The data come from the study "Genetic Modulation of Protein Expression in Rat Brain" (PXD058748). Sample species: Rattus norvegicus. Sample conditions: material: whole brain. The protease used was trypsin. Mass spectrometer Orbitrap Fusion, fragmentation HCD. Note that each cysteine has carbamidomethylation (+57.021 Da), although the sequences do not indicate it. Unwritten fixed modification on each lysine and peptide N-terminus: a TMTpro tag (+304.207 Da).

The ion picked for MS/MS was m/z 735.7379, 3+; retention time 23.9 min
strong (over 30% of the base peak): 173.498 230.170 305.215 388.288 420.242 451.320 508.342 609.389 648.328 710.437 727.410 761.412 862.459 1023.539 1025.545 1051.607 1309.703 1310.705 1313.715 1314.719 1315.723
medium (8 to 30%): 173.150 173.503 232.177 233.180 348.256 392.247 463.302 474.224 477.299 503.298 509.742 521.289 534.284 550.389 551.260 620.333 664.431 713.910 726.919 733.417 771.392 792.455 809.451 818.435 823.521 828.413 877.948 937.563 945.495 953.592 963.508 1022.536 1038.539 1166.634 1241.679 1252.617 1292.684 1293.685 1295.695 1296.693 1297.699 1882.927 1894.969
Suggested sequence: SEKPESCDNVK
Est. probability: 0.90
Modifications: only the fixed ones; Calculated mass: 2204.1929 Da; Precursor mass error: -0.5 ppm; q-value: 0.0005; Neutral mass: 2204.192 Da
Fragment matches: 451.320: y1, 550.389: y2, 664.431: y3, 1252.617: y8, 392.247: b1, 521.289: b2, 953.592: b3, 477.299: b3^2, 771.392: b8^2, 828.413: b9^2, 877.948: b10^2, 305.215: whole tag